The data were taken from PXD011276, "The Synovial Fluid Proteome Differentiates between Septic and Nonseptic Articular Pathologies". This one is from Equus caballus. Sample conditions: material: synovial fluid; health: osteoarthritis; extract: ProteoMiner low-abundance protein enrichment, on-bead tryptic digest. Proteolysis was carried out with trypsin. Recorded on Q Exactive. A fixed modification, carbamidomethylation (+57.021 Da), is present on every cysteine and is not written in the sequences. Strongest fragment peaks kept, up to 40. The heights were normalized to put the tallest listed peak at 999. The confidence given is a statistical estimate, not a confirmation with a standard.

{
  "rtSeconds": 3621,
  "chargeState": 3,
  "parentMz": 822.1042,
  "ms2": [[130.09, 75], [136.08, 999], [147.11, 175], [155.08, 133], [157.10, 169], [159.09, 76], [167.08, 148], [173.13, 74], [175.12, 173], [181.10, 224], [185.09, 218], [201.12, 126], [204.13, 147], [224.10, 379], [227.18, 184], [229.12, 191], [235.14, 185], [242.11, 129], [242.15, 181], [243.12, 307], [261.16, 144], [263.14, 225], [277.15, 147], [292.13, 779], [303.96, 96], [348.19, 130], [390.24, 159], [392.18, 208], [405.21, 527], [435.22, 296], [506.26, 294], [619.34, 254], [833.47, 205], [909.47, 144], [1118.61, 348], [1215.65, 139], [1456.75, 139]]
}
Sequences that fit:
  YQLLYVEVPSGPPSTTILASSNK (confident)
Elemental formula: C112H178N26O36; Theoretical neutral mass: 2463.2897 Da; Mass error: +0.4 ppm; Bond coverage: 13 of 22; Protein: Platelet-derived growth factor receptor-like protein (PDGFRL, F6WLV4); Residues: 260-282; Protein's organism: Equus caballus; Measured neutral mass: 2463.291 Da
Fragment annotation: y1-NH3 = 130.09, immonium Y = 136.08, y1 = 147.11, internal GP = 155.08, internal PS-CO = 157.10, internal PS-H2O = 167.08, internal PS = 185.09, internal VE-CO = 201.12, internal PSG-H2O = 224.10, internal LL = 227.18, internal VE = 229.12, internal YV-CO = 235.14, internal PSG = 242.11, internal QL = 242.15, y2 = 261.16, internal YV = 263.14, internal LY = 277.15, b2 = 292.13, y3 = 348.19, internal LLY = 390.24, internal YVE = 392.18, b3 = 405.21, y4 = 435.22, y5 = 506.26, y6 = 619.34, y8 = 833.47, b7 = 909.47, y11 = 1118.61, y12 = 1215.65, y15 = 1456.75